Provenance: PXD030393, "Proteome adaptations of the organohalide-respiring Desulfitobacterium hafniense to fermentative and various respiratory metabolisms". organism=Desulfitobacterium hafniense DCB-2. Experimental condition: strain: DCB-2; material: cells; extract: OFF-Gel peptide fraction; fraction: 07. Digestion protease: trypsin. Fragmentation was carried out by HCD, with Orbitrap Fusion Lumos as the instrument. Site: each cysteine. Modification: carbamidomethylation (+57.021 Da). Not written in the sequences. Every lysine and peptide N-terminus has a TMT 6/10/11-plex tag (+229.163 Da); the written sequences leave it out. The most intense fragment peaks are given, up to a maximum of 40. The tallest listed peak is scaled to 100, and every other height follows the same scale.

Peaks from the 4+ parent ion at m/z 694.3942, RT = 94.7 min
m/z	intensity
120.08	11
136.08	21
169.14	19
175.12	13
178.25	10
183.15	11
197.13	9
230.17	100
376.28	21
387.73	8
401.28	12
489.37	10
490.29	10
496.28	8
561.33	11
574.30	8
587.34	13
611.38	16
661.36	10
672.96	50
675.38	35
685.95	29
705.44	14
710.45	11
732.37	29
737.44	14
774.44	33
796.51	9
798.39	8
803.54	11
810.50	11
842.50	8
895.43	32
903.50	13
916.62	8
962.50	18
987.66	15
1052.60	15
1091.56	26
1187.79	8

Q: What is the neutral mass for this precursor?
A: The m/z less the proton mass (1.00728), all multiplied by 4, is 2773.548 Da.

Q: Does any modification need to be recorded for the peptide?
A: Yes, it bears oxidation on M1.

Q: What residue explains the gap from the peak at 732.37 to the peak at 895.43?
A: Here the gap is 163.06, a match for tyrosine (Y) with its residue mass of 163.06.

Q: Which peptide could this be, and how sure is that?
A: M[Oxidation]IANVLNDKPLPVYGTGENVR [0.99]

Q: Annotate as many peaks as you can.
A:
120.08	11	?
136.08	21	imm. Y
169.14	19	?
175.12	13	y1
178.25	10	?
183.15	11	?
197.13	9	?
230.17	100	tag ion
376.28	21	?
387.73	8	?
401.28	12	?
489.37	10	?
490.29	10	b2
496.28	8	?
561.33	11	b3
574.30	8	y5
587.34	13	int. NDK
611.38	16	b4-CH4SO
661.36	10	?
672.96	50	?
675.38	35	b4
685.95	29	?
705.44	14	?
710.45	11	b5-CH4SO
732.37	29	y7
737.44	14	b9²⁺
774.44	33	b5
796.51	9	?
798.39	8	?
803.54	11	?
810.50	11	?
842.50	8	b11²⁺
895.43	32	y8
903.50	13	?
916.62	8	?
962.50	18	?
987.66	15	?
1052.60	15	b8-CH4SO
1091.56	26	y10
1187.79	8	?